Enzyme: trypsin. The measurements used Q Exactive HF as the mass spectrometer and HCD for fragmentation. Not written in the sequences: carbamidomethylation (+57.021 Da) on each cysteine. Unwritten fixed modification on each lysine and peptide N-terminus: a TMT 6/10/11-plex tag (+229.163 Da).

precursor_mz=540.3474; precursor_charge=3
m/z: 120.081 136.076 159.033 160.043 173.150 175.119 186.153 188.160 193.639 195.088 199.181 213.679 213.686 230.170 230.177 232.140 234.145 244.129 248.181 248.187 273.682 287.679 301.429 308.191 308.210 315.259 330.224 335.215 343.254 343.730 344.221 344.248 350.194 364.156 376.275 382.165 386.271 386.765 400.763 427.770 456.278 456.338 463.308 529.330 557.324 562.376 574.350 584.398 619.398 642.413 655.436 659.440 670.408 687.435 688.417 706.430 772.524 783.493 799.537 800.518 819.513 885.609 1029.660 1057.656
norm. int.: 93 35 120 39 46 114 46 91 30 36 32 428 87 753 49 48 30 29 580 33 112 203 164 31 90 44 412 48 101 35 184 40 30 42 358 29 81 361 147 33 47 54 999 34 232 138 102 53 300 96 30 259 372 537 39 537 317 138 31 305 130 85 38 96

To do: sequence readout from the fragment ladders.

The precursor is at m/z 540.3474, its charge is 3+, and its neutral mass is 1618.020 Da.

Take water plus a proton (19.018) as the start and read the y series from the C-terminus:
y1 376.275: +357.257 = K(+229.16)
y2 463.308: +87.033 = S
y3 562.376: +99.068 = V
y4 619.398: +57.022 = G
y5 706.430: +87.032 = S
y6 819.513: +113.083 = L/I
Remainder from the last y ion to MH+: 799.51 = a gap that this step does not resolve

b series read N-terminus first; origin at a proton (1.007):
b1 386.271: +385.264 = R with the terminal +229.16
b3 574.350: +188.079 = a gap that fits G + M, or S + T (order open)
b4 687.435: +113.085 = L/I
b5 800.518: +113.083 = L/I
b? 1057.656: +257.138 = a gap that fits R + T (order open)
Beyond the last b ion, up to the whole peptide (MH+, less water): 543.36 = a gap that this step does not resolve

These steps get as far as R[gap 188.079]LLLSGVSK, leaving the gaps open. L = Leu or Ile.

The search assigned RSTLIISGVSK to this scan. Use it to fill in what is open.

- ST: calculated 188.080, observed 188.079
The whole peptide comes to 1618.018 Da, against 1618.020 measured.

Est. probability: 0.99
Peaks accounted for: 193.64 -> b1++; 230.17 -> intact tag; 244.13 -> int. SGV; 287.68 -> b3++; 335.22 -> b4-H2O++; 344.22 -> b4++; 376.28 -> y1; 386.27 -> b1; 400.76 -> b5++; 456.28 -> b2-NH3; 463.31 -> y2; 529.33 -> b8++; 557.32 -> b3-NH3; 562.38 -> y3; 574.35 -> b3; 619.40 -> y4; 659.44 -> a4; 670.41 -> b4-NH3; 687.44 -> b4; 688.42 -> y5-H2O; 706.43 -> y5; 772.52 -> a5; 783.49 -> b5-NH3; 800.52 -> b5; 819.51 -> y6; 1029.66 -> a8; 1057.66 -> b8